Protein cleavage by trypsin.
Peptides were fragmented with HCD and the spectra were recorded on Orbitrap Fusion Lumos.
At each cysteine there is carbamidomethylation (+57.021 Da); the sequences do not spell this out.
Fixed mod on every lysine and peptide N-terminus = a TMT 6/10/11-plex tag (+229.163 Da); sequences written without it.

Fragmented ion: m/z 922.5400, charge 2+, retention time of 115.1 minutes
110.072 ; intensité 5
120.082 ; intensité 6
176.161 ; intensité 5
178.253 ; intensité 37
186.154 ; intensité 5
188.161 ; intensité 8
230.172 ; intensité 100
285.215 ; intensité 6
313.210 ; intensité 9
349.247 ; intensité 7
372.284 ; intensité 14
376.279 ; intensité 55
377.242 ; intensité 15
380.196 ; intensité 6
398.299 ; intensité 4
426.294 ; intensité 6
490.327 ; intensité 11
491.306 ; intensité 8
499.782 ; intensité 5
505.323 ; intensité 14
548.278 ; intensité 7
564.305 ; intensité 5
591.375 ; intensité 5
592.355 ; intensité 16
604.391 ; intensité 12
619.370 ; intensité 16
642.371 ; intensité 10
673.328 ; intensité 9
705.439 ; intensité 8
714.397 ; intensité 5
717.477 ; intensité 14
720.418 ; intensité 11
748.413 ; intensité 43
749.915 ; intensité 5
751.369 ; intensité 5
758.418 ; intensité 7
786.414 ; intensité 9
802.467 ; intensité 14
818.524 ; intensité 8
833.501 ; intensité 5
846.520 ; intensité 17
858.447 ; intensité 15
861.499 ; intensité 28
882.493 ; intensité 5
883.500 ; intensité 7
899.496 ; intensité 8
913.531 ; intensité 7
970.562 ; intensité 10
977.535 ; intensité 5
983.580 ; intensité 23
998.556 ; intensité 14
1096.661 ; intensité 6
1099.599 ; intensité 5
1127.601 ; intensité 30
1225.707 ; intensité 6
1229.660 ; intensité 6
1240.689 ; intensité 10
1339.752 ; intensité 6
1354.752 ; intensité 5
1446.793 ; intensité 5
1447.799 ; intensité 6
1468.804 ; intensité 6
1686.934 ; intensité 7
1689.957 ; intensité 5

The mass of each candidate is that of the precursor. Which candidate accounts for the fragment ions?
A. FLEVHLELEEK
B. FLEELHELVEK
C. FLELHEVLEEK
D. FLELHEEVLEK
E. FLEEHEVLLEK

Final answer: B, FLEELHELVEK.

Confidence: high, 99%
What each peak is:
y1 376.279
y2 505.323
y3 604.391
y4 717.477
y5 846.520
y6 983.580
y7 1096.661
y8 1225.707
y9 1354.752
b1 377.242
b2 490.327
b3 619.370
b4 748.413
b5 861.499
b6 998.556
b6²⁺ 499.782
b7 1127.601
b7²⁺ 564.305
b8 1240.689
b9 1339.752
b10 1468.804
a1 349.247
a3 591.375
a4 720.418
a5 833.501
a6 970.562
prec-H2O²⁺ 913.531
int. ELH 380.196
Imm-H 110.072
Imm-F 120.082
intact tag 230.172